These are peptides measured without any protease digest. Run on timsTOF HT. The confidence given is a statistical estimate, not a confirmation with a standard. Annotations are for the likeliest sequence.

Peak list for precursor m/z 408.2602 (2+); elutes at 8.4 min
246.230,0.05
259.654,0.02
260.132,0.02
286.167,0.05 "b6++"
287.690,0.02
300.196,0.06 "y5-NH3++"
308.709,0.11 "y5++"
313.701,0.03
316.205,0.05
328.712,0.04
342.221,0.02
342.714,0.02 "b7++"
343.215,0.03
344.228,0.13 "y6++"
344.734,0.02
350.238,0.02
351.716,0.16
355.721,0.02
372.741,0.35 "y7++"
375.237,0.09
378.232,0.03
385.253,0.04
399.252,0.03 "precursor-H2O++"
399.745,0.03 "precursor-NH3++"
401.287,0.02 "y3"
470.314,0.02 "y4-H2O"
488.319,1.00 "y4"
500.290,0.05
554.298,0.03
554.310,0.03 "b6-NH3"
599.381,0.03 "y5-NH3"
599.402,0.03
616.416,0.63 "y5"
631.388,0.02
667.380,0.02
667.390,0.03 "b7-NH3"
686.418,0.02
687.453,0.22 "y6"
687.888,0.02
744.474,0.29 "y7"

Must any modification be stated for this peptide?
Negative.

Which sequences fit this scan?
AGAKSRLL, probability 0.99

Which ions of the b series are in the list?
b6 and b7.

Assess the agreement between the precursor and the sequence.
The error is +4.1 ppm relative to the theoretical m/z of 408.2585.